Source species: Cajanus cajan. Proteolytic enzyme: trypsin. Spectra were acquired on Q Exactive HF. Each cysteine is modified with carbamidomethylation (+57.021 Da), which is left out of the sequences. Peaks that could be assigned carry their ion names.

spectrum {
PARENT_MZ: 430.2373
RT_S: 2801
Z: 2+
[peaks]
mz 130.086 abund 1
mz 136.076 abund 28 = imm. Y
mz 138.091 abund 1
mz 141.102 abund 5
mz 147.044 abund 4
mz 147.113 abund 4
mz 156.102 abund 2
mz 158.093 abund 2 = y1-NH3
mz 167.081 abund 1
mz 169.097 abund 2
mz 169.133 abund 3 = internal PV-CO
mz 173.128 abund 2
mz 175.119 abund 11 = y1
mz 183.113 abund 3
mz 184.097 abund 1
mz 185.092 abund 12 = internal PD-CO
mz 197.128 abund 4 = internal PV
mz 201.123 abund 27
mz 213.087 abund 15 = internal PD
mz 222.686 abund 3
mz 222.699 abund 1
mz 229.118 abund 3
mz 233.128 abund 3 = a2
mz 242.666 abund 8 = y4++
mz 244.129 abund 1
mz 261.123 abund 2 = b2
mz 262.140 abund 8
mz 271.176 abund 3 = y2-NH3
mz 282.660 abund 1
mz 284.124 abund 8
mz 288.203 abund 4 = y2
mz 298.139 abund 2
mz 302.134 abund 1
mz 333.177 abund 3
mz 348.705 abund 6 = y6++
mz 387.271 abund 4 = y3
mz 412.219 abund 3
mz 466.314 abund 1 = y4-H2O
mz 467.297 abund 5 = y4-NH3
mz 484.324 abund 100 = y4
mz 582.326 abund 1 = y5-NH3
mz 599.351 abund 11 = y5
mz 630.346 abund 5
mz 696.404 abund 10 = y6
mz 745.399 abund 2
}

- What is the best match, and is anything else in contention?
  YPDPVIR
ID confidence: 0.99

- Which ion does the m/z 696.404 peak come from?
  m/z 696.404 is y6: the last 6 residues (PDPVIR), charge 1+.

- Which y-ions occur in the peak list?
  y1, y2, y3, y4, y5 and y6.

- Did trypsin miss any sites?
  Missed sites: 0.